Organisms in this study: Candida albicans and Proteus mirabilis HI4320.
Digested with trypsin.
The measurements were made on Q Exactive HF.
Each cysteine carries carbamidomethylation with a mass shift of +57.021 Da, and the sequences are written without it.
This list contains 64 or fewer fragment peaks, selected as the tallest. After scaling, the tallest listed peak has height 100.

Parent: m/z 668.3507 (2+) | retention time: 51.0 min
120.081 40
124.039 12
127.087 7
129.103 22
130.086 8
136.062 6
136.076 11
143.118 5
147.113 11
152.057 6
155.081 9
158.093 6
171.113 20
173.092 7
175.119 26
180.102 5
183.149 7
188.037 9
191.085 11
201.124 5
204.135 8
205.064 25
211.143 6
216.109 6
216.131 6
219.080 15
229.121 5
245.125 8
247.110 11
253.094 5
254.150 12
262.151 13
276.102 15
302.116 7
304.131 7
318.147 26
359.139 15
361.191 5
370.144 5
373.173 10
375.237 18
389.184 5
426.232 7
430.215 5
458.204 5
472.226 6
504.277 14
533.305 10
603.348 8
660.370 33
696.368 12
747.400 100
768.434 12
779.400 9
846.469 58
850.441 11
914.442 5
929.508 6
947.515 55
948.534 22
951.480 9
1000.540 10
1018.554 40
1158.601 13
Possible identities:
1) IGM(ox)ATVSGVEISR - 99%
Chemical formula: C55H98N16O20S
Monoisotopic mass: 1334.6864 Da
Share of listed intensity explained: 63%
Backbone bonds with an ion: 11 of 12
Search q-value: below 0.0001
Protein match: Ribosome-binding factor A (rbfA, B4F2C0)
Position in protein: 32-44
Taxon: Proteus mirabilis
Observed mass: 1334.687 Da
Order not fixed by the main ion series: I1-G2
Assignments:
143.118 → a2
155.081 → internal AT-H2O
158.093 → y1-NH3
171.113 → b2
173.092 → internal AT
175.119 → y1
191.085 → internal M(ox)A-CO
201.124 → internal TV
205.064 → internal GM(ox)
219.080 → internal M(ox)A
229.121 → internal VE
245.125 → y2-NH3
254.150 → b3-CH4SO
262.151 → y2
276.102 → internal GM(ox)A
318.147 → b3
361.191 → a4
373.173 → internal SGVE
375.237 → y3
389.184 → b4
426.232 → b5-CH4SO
472.226 → b5-H2O
504.277 → y4
603.348 → y5
660.370 → y6
747.400 → y7
846.469 → y8
929.508 → y9-H2O
947.515 → y9
1000.540 → y10-H2O
1018.554 → y10